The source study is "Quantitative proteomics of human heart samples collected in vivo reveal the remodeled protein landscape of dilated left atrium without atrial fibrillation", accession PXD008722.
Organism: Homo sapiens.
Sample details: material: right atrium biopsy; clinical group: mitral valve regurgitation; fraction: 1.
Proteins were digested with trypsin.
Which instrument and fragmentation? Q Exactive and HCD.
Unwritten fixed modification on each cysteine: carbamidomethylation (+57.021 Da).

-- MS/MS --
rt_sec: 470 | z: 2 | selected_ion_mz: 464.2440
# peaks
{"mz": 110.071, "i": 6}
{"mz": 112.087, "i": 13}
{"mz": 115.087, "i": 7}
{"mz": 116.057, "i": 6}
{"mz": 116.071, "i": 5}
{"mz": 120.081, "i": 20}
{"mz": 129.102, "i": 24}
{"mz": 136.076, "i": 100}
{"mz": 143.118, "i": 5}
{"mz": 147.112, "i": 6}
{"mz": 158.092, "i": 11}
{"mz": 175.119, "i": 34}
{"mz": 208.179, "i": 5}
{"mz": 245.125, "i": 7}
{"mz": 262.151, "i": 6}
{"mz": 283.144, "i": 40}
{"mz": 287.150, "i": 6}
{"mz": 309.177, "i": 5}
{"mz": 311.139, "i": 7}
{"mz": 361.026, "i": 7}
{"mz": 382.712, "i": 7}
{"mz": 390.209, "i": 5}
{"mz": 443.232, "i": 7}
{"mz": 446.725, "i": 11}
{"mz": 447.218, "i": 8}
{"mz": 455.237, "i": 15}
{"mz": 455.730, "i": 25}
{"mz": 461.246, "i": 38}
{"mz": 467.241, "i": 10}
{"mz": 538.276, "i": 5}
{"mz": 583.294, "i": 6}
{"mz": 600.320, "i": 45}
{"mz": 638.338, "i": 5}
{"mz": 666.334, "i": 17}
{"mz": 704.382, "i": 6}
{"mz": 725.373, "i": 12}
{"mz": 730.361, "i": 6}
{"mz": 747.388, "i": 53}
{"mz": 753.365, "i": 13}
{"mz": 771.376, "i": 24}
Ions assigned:
ion	m/z
y1 +R	175.119
y2 +S	262.151
y3 +Q	390.209
y4 +A	461.246
y5^2+ +R	309.177
y6^2+ +F	382.712
b2 +YF	311.139
b3 +R	467.241
b4 +A	538.276
b5 +Q	666.334
b6 +S	753.365
y1-NH3	158.092
y2-NH3	245.125
y4-H2O	443.232
y5-NH3	600.320
y6-NH3	747.388
a2	283.144
a5	638.338
a6	725.373
prec-H2O^2+	455.237
prec-NH3^2+	455.730
imm R-NH3	112.087
imm F	120.081
imm Y	136.076
Ranked matches:
* YFRAQSR (very high)
Modifications: none; Monoisotopic mass: 926.4722 Da; Mass error: +1.3 ppm; Explained intensity: 78%; Bond coverage: 6 of 6; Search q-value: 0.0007; Source protein: ATPase inhibitor, mitochondrial (ATP5IF1, Q9UII2); Species: Homo sapiens; Residues the ladder does not order: none